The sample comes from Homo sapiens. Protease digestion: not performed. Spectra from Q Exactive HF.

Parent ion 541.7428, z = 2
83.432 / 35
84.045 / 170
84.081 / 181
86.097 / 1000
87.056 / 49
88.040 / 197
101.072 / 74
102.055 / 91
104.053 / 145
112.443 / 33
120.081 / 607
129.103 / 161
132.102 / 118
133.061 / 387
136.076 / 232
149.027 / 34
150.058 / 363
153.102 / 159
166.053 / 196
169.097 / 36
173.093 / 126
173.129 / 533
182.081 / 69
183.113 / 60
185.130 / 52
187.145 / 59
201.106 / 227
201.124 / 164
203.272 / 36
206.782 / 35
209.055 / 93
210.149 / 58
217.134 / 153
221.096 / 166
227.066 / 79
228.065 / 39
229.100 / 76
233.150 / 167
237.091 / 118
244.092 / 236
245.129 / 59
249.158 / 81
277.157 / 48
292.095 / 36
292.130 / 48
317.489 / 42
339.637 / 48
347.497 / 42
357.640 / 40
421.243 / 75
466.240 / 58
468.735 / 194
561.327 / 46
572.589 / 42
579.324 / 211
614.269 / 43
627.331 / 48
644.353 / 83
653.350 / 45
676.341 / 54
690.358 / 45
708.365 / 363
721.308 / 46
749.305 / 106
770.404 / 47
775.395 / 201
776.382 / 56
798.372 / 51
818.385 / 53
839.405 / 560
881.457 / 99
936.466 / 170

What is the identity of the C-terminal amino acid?
M (methionine).

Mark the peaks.
150.058 [y(1) +M], 221.096 [y(2) +A], 561.327 [y(5) +RAI], 708.365 [y(6) +M(ox)], 839.405 [y(7) +M], 244.092 [b(2) +DQ], 339.637 [b(5)^2 +MM(ox)R], 749.305 [b(6) +A], 644.353 [y(6)-CH4SO], 775.395 [y(7)-CH4SO], 227.066 [b(2)-NH3], 614.269 [b(5)-CH4SO], 88.040 [a(1)], 721.308 [a(6)], 84.045 [Imm-Q-NH3], 86.097 [Imm-L/I], 101.072 [Imm-Q], 104.053 [Imm-M]

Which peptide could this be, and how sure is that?
DQMM(ox)RAIAM
ID confidence: confident
Other contenders: none in contention

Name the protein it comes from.
E3 ubiquitin-protein ligase HUWE1 (HUWE1, Q7Z6Z7), residues 1373 to 1381.